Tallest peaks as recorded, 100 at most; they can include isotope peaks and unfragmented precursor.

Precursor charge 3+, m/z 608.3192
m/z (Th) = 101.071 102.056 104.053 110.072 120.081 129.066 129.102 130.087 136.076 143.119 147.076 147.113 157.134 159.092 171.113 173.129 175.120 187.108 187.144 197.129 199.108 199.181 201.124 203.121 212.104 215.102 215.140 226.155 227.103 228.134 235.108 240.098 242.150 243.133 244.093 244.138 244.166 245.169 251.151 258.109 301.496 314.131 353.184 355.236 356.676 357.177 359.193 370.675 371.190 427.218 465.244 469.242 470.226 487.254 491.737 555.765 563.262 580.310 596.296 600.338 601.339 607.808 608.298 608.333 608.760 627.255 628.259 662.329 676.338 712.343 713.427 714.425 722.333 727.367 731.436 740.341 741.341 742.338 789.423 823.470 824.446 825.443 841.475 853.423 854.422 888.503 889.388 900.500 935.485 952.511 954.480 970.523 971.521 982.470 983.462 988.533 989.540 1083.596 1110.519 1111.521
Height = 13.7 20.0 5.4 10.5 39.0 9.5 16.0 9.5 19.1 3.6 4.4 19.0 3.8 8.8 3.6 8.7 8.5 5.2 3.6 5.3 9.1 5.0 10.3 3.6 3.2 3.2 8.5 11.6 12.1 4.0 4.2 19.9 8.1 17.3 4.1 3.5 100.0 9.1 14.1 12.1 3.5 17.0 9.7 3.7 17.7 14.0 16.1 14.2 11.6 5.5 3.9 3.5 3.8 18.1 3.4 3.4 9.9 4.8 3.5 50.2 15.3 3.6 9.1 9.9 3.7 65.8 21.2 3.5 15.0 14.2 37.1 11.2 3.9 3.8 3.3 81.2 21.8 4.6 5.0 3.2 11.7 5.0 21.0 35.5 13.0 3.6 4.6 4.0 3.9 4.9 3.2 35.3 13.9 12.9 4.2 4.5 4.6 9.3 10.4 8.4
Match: LHGGM(ox)DLIEQLLQDPK
Estimated probability: 99%
Chemical formula: C79H131N21O26S
Theoretical neutral mass: 1821.9295 Da
Precursor mass error: +3.4 ppm
Peptide ends: one end was not made by the enzyme
Annotation: 147.113 is y1, 244.166 is y2, 359.193 is y3, 487.254 is y4, 600.338 is y5, 713.427 is y6, 841.475 is y7, 970.523 is y8, 1083.596 is y9, 251.151 is b2, 627.255 is b6, 314.131 is b6²⁺, 740.341 is b7, 370.675 is b7²⁺, 853.423 is b8, 427.218 is b8²⁺, 982.470 is b9, 491.737 is b9²⁺, 1110.519 is b10, 555.765 is b10²⁺, 129.102 is y1-H2O, 130.087 is y1-NH3, 226.155 is y2-H2O, 469.242 is y4-H2O, 470.226 is y4-NH3, 823.470 is y7-H2O, 824.446 is y7-NH3, 952.511 is y8-H2O, 563.262 is b6-CH4SO, 722.333 is b7-H2O, 789.423 is b8-CH4SO, 712.343 is a7, 954.480 is a9, 215.140 is internal IE-CO, 240.098 is internal EQ-H2O, 242.150 is internal QL, 243.133 is internal IE, 244.093 is internal QD, 258.109 is internal EQ, 355.236 is internal QLL, 357.177 is internal LQD, 101.071 is Q immonium, 102.056 is E immonium, 104.053 is M immonium, 110.072 is H immonium, 244.138 is internal IE isotope, 245.169 is y2 isotope, 601.339 is y5 isotope, 628.259 is b6 isotope, 714.425 is y6 isotope, 741.341 is b7 isotope, 742.338 is b7 2nd isotope, 825.443 is y7-NH3 isotope, 854.422 is b8 isotope, 971.521 is y8 isotope, 1111.521 is b10 isotope

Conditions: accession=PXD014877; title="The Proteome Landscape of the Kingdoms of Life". Conditions of this sample: organism: Gallus gallus; fraction: high-pH fraction 7. enzyme=trypsin. The measurements used Q Exactive as the mass spectrometer and HCD for fragmentation.